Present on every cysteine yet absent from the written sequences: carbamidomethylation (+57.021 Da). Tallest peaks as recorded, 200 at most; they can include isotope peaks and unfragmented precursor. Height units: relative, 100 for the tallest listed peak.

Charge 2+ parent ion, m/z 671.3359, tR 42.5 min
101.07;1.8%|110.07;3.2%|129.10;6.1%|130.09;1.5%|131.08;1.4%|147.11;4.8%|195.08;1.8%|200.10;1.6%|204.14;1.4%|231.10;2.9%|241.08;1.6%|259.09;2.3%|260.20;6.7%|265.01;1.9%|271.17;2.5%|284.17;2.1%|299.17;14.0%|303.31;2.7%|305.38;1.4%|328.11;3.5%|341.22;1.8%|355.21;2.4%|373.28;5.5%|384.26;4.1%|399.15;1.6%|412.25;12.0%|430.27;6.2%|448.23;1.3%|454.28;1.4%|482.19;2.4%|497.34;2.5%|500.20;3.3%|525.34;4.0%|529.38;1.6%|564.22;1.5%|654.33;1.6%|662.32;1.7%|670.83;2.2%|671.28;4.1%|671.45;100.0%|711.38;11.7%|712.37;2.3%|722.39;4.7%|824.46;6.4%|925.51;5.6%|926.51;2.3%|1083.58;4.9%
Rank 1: EESATLGAEVAHK (99%)
Mods: none | Monoisotopic mass: 1340.6572 Da | Cleavages seen: 8 of 12 | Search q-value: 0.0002 | Precursor neutral mass: 1340.657 Da
Ions assigned:
147.11 y1
284.17 y2
355.21 y3
454.28 y4
711.38 y7
824.46 y8
925.51 y9
1083.58 y11
259.09 b2
129.10 y1-H2O
130.09 y1-NH3
241.08 b2-H2O
328.11 b3-H2O
399.15 b4-H2O
500.20 b5-H2O
231.10 a2
110.07 imm(H)
926.51 y9 isotope

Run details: Proteins were proteolysed with trypsin. These are HCD spectra.